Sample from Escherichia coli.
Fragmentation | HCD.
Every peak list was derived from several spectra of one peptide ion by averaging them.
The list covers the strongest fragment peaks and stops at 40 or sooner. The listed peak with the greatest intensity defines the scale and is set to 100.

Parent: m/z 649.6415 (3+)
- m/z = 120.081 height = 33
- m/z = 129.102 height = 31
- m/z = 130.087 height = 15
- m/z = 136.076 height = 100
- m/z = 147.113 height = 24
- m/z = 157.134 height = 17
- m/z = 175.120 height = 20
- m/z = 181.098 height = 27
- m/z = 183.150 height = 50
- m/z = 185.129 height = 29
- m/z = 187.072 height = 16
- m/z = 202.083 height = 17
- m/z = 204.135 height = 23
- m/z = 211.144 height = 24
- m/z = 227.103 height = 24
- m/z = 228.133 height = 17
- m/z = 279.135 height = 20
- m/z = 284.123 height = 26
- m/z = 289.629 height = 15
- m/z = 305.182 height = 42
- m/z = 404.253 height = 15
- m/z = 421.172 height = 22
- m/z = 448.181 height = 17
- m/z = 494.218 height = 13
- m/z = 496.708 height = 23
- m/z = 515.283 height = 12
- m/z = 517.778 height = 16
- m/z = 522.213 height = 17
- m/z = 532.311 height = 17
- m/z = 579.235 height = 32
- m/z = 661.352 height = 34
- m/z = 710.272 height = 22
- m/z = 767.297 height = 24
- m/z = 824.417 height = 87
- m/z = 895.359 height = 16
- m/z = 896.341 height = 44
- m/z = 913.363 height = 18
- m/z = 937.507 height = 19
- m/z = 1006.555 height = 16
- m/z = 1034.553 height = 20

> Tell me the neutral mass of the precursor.
1945.903 Da, found by subtracting 1.00728 from the m/z and multiplying the difference by 3.

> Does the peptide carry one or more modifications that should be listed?
Yes, the peptide is modified: carbamidomethylation on C2.

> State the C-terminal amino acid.
Residue: lysine (K).

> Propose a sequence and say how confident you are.
  QC[Carbamidomethyl]LHGMGEPLYEQVTGK	confident, 99%

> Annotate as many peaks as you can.
mz,ion
136.076,immonium Y
824.417,y(7)
183.150,internal PL-CO
896.341,b(8)-NH3
305.182,y(3)
661.352,y(6)
579.235,b(5)-NH3
129.102,y(1)-H2O
284.123,internal GEP
767.297,b(7)-NH3
147.113,y(1)
227.103,internal EP
211.144,internal PL
496.708,b(9)-H2O^2+
204.135,y(2)
710.272,b(6)-NH3
421.172,internal YEQ
1034.553,y(9)
937.507,y(8)
913.363,b(8)
522.213,b(4)-NH3
532.311,y(5)
228.133,internal QV
448.181,b(8)-H2O^2+
187.072,internal GE
895.359,b(8)-H2O
517.778,y(9)^2+
404.253,y(4)
289.629,b(5)-H2O^2+
130.087,y(1)-NH3
515.283,y(5)-NH3

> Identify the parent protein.
Bifunctional protein PutA (putA, P09546), residues 511 to 527.

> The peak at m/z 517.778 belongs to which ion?
The peak at m/z 517.778 is assigned to y(9)^2+, which represents the last 9 residues (PLYEQVTGK), charge 2+.

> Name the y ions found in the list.
y1, y2, y3, y4, y5, y6, y7, y8 and y9.

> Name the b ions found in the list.
b8.